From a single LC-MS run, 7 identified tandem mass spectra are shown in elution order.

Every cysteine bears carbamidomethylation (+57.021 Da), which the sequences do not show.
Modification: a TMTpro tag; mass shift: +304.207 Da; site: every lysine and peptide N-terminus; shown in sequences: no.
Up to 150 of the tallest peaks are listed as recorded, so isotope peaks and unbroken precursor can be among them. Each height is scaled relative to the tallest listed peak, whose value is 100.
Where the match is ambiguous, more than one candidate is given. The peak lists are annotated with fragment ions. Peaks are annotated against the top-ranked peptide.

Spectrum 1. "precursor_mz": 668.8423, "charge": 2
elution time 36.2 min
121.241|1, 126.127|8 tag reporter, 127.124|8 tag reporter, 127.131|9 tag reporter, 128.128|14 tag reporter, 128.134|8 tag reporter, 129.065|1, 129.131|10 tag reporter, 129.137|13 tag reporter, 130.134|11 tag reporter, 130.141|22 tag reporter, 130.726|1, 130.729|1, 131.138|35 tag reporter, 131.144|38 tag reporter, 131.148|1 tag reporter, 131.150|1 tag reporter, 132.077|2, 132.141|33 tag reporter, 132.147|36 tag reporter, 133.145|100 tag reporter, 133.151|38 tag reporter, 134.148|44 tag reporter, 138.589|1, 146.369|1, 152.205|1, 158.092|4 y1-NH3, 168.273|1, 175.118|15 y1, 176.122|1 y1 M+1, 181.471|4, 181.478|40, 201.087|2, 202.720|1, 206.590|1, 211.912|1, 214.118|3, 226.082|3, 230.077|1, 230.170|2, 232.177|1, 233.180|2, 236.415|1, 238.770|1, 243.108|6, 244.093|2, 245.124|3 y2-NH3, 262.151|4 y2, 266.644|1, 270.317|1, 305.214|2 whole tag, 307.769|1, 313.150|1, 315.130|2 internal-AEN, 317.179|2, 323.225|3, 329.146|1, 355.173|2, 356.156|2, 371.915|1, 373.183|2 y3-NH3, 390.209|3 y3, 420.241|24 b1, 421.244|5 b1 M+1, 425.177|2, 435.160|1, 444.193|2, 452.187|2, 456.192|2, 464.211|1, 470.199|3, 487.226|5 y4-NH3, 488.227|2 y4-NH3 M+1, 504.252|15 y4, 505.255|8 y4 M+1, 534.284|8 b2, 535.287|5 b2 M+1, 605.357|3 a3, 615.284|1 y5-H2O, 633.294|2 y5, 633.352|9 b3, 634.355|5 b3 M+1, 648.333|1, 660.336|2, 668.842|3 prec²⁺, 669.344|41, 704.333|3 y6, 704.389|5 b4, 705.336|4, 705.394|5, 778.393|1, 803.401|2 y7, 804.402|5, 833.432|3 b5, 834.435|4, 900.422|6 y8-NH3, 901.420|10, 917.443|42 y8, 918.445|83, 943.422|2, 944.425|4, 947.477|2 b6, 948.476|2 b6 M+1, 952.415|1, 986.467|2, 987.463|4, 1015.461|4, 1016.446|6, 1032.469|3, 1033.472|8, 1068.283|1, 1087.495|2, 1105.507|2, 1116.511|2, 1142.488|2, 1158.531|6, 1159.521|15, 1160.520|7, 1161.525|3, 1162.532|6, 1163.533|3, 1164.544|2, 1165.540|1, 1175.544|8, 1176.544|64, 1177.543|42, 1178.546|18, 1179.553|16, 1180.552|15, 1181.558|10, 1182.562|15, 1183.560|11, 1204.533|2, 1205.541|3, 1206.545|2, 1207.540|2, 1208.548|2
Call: N[Deamidated]NVAENQSR
Conf.: 0.99
Modified residues: deamidation on N1; Molecular formula: C47[13C]7H90N16[15N]2O21; Intensity explained: 53%; Bonds covered: 8 of 8; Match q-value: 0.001; Source protein: Peptidyl-prolyl cis-trans isomerase FKBP4 (Fkbp4, P30416); Protein's organism: Mus musculus

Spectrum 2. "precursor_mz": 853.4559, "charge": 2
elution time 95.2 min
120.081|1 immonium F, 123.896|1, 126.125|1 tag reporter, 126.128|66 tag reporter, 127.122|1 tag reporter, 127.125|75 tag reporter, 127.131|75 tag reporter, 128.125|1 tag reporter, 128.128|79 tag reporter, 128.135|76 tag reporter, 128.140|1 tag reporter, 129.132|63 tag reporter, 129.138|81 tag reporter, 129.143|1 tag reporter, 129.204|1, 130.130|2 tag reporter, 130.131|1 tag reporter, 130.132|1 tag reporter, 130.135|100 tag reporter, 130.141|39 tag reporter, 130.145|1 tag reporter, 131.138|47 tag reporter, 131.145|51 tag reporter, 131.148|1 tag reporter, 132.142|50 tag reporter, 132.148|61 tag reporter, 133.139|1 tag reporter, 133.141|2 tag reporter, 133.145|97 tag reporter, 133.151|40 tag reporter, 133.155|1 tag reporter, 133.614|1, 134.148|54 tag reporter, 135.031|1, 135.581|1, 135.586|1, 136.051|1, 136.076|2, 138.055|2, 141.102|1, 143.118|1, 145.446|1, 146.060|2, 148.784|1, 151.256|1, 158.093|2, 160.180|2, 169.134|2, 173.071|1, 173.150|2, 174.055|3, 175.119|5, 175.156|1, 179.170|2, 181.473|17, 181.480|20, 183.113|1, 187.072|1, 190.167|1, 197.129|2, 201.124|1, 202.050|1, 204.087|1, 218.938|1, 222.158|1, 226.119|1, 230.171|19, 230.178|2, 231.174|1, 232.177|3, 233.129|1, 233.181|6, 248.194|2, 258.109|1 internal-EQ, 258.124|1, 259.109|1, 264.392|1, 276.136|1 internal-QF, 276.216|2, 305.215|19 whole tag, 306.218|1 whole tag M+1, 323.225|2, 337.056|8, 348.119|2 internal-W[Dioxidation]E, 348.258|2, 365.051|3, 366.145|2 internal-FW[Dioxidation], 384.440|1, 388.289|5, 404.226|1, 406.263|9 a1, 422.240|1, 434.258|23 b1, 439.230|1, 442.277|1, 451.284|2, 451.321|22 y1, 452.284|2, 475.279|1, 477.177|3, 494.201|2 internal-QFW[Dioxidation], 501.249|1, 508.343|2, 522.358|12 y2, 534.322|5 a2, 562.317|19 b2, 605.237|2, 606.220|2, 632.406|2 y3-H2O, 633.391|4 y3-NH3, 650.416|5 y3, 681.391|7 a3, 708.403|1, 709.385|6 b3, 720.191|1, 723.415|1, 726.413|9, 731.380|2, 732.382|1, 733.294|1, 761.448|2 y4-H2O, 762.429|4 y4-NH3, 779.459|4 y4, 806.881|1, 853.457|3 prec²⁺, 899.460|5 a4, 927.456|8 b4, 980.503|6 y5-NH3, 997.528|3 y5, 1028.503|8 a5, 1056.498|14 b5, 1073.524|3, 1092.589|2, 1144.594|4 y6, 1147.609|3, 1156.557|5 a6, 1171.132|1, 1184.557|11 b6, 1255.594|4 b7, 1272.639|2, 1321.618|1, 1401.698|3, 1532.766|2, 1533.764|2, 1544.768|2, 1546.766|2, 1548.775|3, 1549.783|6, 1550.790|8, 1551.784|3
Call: EQFW[Dioxidation]EQAK
Conf.: 0.90
Modified residues: dioxidation on W4; Molecular formula: C65[13C]14H118N14[15N]4O23; Intensity explained: 85%; Bonds covered: 7 of 7; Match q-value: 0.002

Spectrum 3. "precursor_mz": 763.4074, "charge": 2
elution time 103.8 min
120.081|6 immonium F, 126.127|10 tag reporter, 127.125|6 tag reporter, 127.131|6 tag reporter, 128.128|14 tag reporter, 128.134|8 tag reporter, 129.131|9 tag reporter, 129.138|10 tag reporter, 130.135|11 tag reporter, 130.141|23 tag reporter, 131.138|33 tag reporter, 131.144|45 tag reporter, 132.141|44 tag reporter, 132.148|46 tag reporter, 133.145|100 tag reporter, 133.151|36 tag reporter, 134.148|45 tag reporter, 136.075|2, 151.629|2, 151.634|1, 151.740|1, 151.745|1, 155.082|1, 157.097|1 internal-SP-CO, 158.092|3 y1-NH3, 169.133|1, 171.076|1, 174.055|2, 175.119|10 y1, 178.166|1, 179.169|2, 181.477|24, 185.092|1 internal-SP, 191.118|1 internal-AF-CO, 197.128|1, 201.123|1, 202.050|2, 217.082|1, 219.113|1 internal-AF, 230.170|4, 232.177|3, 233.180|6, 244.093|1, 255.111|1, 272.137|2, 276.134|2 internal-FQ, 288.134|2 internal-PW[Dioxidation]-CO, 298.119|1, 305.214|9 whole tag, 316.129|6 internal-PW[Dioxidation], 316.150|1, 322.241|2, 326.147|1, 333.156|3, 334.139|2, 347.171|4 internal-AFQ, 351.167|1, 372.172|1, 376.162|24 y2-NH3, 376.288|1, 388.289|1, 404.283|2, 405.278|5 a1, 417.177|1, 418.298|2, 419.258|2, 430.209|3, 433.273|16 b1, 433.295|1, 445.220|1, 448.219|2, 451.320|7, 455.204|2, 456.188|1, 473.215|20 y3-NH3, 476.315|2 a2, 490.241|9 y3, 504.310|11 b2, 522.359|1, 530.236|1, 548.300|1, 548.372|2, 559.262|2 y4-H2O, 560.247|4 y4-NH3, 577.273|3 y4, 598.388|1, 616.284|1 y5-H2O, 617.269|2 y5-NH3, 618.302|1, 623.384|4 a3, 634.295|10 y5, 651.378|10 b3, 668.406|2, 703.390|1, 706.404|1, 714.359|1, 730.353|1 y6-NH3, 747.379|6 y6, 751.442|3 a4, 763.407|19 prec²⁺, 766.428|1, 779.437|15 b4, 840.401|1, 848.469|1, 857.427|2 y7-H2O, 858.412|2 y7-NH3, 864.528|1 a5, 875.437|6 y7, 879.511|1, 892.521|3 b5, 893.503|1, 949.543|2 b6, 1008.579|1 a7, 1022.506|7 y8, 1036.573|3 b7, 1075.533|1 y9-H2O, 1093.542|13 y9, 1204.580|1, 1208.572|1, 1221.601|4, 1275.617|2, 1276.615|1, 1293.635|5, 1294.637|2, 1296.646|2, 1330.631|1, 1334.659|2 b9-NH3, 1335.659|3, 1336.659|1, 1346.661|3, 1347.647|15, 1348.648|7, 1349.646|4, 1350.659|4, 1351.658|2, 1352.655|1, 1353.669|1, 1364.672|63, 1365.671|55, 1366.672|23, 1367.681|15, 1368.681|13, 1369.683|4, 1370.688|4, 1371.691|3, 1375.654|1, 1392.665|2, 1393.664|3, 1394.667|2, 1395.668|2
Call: QAFQIGSPW[Dioxidation]R
Conf.: 0.90
Modified residues: dioxidation on W9; Molecular formula: C63[13C]7H105N17[15N]2O19; Intensity explained: 65%; Bonds covered: 8 of 9; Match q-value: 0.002

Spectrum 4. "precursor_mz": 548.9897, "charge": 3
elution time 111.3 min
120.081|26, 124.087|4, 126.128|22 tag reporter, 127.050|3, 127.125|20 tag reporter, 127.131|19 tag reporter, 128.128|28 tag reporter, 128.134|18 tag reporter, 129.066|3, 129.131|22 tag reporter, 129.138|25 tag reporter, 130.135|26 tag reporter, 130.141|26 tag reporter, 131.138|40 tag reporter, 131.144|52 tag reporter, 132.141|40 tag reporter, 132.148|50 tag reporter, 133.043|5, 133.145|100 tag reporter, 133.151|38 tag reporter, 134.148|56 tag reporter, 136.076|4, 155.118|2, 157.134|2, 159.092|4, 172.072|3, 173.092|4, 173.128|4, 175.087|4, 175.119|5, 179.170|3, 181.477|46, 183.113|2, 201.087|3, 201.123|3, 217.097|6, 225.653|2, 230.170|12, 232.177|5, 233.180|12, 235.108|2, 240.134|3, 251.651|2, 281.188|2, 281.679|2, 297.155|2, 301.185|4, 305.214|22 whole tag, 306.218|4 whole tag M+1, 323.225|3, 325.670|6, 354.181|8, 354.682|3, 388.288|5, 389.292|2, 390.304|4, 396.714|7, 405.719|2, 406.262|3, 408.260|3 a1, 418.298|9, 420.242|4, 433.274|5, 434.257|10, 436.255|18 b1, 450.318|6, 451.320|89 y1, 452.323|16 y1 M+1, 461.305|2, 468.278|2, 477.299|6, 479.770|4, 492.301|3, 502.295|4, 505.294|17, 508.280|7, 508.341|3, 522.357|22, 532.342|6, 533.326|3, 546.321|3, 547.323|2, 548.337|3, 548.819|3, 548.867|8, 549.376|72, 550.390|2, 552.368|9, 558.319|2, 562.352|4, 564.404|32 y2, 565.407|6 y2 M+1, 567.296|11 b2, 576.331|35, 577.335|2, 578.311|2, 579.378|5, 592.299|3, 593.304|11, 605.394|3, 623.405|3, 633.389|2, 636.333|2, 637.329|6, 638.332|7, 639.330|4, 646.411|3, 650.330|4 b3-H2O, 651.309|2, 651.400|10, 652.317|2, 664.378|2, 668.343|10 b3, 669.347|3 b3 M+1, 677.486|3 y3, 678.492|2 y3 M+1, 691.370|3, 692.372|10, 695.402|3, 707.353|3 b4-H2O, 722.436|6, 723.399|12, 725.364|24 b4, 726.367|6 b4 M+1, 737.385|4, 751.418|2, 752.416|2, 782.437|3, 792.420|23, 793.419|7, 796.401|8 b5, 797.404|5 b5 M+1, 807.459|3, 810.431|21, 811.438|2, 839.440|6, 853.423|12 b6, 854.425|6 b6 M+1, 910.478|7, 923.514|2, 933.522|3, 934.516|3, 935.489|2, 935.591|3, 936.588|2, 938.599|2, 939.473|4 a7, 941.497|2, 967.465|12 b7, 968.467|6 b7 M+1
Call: MMTGAGNILK with an M+1 precursor
Conf.: 0.99
Modified residues: only the fixed ones; Molecular formula: C59[13C]14H128N14[15N]4O19S2; Intensity explained: 56%; Bonds covered: 9 of 9; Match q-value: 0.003

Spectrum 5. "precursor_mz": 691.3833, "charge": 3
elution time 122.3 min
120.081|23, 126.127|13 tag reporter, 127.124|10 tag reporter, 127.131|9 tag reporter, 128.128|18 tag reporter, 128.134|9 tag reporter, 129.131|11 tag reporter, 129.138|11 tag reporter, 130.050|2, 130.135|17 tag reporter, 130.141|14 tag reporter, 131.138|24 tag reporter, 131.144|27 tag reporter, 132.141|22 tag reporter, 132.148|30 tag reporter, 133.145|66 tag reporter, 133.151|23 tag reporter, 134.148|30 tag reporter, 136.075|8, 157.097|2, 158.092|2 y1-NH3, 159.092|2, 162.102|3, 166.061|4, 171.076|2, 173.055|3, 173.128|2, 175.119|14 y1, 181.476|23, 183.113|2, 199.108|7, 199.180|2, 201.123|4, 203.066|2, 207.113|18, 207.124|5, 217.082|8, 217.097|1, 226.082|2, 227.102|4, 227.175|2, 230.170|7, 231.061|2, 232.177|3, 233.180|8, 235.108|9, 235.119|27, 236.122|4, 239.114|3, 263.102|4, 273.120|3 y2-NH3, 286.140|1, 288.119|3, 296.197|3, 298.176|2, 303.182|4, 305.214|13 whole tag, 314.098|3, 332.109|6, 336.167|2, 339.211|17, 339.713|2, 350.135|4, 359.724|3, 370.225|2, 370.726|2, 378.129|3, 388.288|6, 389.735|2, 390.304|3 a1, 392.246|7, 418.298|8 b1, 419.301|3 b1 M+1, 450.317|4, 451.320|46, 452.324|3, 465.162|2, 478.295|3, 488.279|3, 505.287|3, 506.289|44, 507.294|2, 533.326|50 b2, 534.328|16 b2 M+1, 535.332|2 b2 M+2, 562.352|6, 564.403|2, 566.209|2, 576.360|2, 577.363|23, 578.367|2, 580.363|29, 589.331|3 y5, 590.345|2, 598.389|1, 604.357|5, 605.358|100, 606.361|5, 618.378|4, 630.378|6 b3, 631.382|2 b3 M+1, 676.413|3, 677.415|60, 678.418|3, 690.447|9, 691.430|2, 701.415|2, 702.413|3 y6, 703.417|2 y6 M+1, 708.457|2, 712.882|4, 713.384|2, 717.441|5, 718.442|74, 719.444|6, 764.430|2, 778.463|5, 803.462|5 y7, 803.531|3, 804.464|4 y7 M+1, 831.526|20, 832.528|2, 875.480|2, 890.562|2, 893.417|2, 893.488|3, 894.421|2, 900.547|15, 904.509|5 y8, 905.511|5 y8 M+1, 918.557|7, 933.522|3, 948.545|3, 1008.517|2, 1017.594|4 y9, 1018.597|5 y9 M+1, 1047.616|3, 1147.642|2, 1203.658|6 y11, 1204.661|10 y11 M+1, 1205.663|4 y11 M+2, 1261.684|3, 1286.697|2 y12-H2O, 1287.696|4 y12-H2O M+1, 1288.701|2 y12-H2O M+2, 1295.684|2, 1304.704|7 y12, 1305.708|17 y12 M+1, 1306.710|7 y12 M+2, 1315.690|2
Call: LDPHTGELTTLSVLDR with an M+1 precursor
Conf.: 0.90
Modified residues: only the fixed ones; Molecular formula: C84[13C]7H152N22[15N]2O30; Intensity explained: 40%; Bonds covered: 11 of 15; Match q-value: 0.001; Source protein: Protocadherin Fat 2 (Fat2, Q5F226); Protein's organism: Mus musculus

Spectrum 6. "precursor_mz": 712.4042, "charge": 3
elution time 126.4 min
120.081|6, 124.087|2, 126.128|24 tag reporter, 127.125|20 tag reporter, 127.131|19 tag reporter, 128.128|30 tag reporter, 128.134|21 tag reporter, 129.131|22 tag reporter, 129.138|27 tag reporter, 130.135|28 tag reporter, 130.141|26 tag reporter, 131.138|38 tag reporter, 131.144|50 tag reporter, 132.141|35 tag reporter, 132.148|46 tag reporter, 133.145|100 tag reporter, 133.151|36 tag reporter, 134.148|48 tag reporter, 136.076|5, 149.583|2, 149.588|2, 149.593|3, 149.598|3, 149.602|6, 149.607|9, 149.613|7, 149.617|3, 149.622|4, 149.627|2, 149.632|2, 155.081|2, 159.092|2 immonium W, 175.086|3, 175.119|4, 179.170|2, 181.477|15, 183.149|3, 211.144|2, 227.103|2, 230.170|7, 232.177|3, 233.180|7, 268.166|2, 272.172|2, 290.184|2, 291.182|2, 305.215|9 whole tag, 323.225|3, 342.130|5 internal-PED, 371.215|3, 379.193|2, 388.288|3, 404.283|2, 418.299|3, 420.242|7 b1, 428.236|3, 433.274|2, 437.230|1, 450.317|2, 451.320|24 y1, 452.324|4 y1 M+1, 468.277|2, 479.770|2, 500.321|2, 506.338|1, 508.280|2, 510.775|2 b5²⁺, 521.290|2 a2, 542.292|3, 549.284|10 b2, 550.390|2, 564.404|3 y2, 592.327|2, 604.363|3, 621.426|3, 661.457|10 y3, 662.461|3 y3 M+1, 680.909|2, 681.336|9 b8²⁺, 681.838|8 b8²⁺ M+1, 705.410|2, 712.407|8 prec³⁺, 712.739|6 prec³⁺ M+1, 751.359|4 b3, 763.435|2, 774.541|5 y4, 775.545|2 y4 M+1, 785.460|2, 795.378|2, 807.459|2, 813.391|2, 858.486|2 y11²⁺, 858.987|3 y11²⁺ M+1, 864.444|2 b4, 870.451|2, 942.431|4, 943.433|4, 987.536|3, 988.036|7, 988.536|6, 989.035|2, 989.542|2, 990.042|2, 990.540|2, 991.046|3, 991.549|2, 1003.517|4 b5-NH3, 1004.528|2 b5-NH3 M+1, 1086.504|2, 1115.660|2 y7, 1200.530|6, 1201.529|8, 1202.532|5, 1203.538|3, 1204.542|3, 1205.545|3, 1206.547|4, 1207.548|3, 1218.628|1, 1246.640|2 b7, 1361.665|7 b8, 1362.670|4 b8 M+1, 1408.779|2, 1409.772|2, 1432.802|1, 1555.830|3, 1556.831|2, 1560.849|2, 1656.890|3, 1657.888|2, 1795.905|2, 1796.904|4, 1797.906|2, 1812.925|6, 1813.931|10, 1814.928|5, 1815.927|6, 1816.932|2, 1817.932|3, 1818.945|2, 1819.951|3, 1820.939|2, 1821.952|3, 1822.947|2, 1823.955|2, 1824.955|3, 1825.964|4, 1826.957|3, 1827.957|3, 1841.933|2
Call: DEW[Oxidation]LRPEDLPIK
Conf.: 0.90
Modified residues: oxidation on W3; Molecular formula: C85[13C]14H157N19[15N]4O28; Intensity explained: 68%; Bonds covered: 10 of 11; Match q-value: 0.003

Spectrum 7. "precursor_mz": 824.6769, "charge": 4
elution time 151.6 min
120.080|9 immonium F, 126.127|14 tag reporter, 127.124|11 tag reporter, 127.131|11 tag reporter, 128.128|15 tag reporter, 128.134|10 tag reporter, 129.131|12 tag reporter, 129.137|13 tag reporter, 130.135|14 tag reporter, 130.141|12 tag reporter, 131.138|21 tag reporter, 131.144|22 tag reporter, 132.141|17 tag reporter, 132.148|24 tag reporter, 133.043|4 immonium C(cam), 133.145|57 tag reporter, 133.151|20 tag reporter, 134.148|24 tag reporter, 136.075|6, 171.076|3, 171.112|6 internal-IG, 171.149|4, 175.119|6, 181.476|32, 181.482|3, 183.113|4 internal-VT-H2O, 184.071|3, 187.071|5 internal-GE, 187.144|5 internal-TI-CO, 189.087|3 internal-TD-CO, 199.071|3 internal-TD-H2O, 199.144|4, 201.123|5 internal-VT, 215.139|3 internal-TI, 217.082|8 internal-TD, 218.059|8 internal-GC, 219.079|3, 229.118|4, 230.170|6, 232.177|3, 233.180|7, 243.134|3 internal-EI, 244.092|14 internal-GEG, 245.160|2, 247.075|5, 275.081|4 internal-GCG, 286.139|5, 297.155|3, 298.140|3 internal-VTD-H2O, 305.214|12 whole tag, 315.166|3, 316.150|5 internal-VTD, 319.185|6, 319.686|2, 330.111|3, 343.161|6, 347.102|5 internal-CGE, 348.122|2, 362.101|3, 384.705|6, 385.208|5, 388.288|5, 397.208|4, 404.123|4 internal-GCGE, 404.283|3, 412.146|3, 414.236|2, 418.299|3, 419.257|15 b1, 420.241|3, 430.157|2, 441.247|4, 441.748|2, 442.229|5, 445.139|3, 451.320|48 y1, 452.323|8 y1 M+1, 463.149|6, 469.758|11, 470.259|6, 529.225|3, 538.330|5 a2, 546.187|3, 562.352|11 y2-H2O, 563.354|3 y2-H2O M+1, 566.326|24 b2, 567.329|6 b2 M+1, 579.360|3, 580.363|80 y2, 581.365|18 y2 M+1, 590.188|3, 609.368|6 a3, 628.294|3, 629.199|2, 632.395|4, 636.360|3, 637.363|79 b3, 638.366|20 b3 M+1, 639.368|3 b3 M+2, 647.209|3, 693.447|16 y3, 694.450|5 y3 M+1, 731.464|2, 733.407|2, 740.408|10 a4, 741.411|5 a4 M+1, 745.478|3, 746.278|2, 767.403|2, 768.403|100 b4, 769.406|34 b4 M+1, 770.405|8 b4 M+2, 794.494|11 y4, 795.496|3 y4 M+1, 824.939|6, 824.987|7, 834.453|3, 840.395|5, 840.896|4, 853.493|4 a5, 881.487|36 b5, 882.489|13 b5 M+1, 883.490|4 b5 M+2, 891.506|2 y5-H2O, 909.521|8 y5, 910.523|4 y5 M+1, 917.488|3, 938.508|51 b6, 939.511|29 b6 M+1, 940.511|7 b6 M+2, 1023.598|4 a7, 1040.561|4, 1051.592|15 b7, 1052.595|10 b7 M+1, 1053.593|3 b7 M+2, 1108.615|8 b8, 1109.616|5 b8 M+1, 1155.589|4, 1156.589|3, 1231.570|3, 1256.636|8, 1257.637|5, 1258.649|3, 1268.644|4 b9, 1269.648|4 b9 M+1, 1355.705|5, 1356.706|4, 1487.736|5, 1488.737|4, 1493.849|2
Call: NFAMIGLGCGEGGEIIVTDM[Oxidation]DTIEK with an M+1 precursor
Conf.: 0.90
Modified residues: oxidation on M20; Molecular formula: C129[13C]14H234N30[15N]4O47S3; Intensity explained: 78%; Bonds covered: 14 of 24; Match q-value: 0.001; Source protein: Ubiquitin-like modifier-activating enzyme 1 (UBA1, P22314); Protein's organism: Homo sapiens

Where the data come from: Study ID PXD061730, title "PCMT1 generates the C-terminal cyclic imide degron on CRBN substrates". Organisms in this study: Homo sapiens and Mus musculus. Sample conditions: run type: fraction series; material: hippocampus; tmt channels: wild type and Crbn knockout mice (4 each); fraction: 7. For digestion, trypsin was used. How were the spectra acquired? On Orbitrap Eclipse, using HCD.